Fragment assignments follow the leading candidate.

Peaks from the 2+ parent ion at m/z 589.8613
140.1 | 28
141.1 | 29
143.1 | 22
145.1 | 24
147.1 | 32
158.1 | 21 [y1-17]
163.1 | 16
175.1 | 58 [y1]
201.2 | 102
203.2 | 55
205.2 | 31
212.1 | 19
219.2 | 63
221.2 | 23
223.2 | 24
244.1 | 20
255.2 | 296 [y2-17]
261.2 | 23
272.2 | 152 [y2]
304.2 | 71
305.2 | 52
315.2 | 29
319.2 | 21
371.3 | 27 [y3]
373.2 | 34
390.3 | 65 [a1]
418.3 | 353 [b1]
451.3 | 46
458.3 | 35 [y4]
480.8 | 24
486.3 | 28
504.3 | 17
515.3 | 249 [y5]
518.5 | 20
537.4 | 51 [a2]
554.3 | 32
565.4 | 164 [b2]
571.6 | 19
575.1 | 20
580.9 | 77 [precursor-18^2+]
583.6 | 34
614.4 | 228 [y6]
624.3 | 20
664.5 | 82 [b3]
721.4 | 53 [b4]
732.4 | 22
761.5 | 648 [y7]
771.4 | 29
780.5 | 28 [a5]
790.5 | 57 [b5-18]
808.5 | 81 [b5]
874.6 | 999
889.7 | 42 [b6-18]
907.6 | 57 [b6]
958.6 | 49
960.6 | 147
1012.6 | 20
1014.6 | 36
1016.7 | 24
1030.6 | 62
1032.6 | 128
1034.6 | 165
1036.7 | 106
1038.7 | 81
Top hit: [iTRAQ8plex]-LFVGSVPR - confident, 99%
Modifications: an iTRAQ 8-plex tag on the N-terminus | Calculated monoisotopic mass: 1177.7126 Da | Precursor mass error: -3.9 ppm | Observed mass: 1177.708 Da | Stretches of unproven order: none

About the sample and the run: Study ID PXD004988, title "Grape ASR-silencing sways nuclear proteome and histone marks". Sample species: Vitis vinifera. Sample conditions: strain: 41B embryogenic cell line; material: nuclei of embryogenic suspension cells; medium: half-strength MS medium with glycerol, maltose and naphthoxyacetic acid; extract: NaCl fraction (nucleosolic proteins); itraq mix: wild type (4 channels) and VvMSA-RNAi (4 channels). Proteins were subjected to digestion with trypsin. Analysis was carried out on LTQ Orbitrap Velos. Expect fragment mass errors of up to 0.5 m/z.